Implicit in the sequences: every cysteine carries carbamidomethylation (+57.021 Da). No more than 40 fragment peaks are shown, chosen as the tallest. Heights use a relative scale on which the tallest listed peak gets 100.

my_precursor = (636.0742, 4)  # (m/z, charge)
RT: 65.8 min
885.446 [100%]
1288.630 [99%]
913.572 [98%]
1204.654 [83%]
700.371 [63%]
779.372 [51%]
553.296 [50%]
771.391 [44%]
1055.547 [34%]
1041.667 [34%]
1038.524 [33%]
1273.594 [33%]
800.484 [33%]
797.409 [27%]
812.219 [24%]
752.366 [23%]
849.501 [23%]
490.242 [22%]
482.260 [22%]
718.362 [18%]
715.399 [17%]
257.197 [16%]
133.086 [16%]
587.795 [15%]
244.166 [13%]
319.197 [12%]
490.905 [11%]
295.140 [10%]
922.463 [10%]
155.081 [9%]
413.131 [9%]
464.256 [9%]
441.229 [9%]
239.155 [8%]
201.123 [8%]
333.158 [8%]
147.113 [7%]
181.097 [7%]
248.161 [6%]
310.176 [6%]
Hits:
  GPIQNLDDHLANPTAVNAFAYATK	high
Modifications: none | Elemental formula: C113H173N31O36 | Monoisotopic mass: 2540.2660 Da | Precursor mass error: +0.7 ppm | Bond coverage: 11 of 23 | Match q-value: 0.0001 | Observed mass: 2540.268 Da
Marked peaks:
147.113: y1
155.081: b2
248.161: y2
319.197: y3
333.158: int NAF
464.256: y4-H2O
482.260: y4
553.296: y5
587.795: b11^2
700.371: y6
885.446: y8
1038.524: y10-NH3
1055.547: y10
1288.630: b12

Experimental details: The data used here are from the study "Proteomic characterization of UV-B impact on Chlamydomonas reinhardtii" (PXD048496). Source species: Chlamydomonas reinhardtii. Digestion enzyme: trypsin. The measurements were made on Q Exactive HF.